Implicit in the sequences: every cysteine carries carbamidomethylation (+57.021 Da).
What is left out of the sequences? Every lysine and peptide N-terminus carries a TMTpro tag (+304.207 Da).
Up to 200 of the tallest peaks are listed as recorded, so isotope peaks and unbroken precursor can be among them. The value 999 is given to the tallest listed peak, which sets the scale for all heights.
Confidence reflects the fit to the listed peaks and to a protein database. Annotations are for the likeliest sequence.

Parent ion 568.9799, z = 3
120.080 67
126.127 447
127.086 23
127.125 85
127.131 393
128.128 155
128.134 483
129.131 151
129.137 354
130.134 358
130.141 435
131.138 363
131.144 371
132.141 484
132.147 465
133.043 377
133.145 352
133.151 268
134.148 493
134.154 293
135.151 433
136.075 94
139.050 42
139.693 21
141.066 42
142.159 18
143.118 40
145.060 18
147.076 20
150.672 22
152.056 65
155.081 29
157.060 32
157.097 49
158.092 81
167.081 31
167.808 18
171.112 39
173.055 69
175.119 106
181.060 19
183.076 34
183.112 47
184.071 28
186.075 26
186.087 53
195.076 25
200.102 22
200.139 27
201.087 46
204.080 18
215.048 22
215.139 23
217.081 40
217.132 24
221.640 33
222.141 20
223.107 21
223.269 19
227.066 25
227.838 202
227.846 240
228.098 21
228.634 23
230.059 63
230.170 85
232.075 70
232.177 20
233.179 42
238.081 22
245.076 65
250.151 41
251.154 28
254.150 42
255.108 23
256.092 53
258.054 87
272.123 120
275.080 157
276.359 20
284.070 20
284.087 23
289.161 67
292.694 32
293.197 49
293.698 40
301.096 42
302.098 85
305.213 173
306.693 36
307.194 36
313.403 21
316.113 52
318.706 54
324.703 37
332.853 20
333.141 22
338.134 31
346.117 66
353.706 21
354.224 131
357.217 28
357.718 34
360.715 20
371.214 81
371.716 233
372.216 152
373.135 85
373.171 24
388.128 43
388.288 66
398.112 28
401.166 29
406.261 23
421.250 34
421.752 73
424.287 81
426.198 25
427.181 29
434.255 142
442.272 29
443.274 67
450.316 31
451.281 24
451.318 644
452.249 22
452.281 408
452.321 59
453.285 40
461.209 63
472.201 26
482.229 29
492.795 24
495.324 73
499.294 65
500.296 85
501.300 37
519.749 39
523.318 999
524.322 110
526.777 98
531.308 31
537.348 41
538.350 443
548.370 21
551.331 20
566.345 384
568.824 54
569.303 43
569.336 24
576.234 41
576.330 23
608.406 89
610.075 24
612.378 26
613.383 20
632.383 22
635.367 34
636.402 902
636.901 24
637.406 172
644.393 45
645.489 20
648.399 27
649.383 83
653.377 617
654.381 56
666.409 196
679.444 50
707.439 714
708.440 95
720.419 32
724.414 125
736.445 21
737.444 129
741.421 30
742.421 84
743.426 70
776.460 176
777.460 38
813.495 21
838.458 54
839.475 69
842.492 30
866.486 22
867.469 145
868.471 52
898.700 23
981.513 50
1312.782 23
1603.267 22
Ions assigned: 451.318: y1 +K, 566.345: y2 +D, 653.377: y3 +S, 724.414: y4 +A, 838.458: y5 +N, 452.281: b1 +F, 523.318: b2 +A, 636.402: b3 +L, 707.439: b4 +A, 867.469: b5 +C, 981.513: b6 +N, 635.367: y3-H2O, 353.706: y4-H2O++, 424.287: a1, 495.324: a2, 608.406: a3, 679.444: a4, 839.475: a5, 158.092: internal NA-CO, 186.087: internal NA, 204.080: internal AC-CO, 232.075: internal AC, 275.080: internal CN, 346.117: internal ACN, 120.080: imm(F), 133.043: imm(C(cam)), 305.213: whole tag, 126.127: tag reporter, 127.125: tag reporter, 127.131: tag reporter, 128.128: tag reporter, 128.134: tag reporter, 129.131: tag reporter, 129.137: tag reporter, 130.134: tag reporter, 130.141: tag reporter, 131.138: tag reporter, 131.144: tag reporter, 132.141: tag reporter, 132.147: tag reporter, 133.145: tag reporter, 133.151: tag reporter, 134.148: tag reporter, 134.154: tag reporter, 135.151: tag reporter, 452.321: y1 M+1, 453.285: b1 M+1, 524.322: b2 M+1, 637.406: b3 M+1, 654.381: y3 M+1, 708.440: b4 M+1, 868.471: b5 M+1
Possible sequences:
  FALACNASDK	very strong
Formula: C62[13C]14H123N15[15N]4O22S; Monoisotopic mass: 1703.9162 Da; Precursor mass error: +1.0 ppm; Explained intensity: 66%; Cleavages seen: 9 of 9; Protein: Replication factor C subunit 2 (RFC2, P35250); Taxon: Homo sapiens; Measured neutral mass: 1703.918 Da; Residues whose order the peaks leave open: none

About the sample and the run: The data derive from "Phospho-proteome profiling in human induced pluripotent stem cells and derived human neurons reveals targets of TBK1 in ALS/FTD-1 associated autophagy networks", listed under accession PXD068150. Sample source (organism): Homo sapiens. Sample conditions: method: TMTpro 18-plex, Orbitrap HCD MS2. The sample was digested using trypsin. Method used for fragmentation: HCD.